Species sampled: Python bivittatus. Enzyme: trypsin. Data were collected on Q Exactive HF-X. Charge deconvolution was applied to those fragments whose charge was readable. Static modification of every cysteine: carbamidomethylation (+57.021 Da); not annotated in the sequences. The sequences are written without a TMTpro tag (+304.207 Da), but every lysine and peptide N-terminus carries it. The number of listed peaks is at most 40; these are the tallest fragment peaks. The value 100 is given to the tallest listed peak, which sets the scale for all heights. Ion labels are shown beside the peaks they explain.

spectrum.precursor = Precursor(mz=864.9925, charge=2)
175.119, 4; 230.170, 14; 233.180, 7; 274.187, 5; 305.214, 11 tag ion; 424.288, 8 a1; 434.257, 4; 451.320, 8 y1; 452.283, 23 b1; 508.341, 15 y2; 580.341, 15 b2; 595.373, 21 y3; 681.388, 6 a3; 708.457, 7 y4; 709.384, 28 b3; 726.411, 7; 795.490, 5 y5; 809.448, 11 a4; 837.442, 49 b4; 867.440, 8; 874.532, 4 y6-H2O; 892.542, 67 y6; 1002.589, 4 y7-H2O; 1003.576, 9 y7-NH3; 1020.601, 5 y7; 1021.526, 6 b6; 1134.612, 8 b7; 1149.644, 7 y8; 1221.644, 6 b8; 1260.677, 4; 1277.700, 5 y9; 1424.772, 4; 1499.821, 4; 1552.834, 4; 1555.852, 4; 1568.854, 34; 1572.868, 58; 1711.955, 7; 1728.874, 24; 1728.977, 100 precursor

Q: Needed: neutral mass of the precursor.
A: That works out to 1727.970 Da: (m/z − 1.00728) × 2.

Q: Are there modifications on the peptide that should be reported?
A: Negative.

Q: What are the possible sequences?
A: {"FQEQPSLSGK": "confident, 99%"}

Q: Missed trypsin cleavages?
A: None.

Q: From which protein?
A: CapZ-interacting protein-like (LOC103068188, A0A9F2RA12), residues 42 to 51.

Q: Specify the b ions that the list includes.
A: b1, b2, b3, b4, b6, b7 and b8.

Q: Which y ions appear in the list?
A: y1, y2, y3, y4, y5, y6, y7, y8 and y9.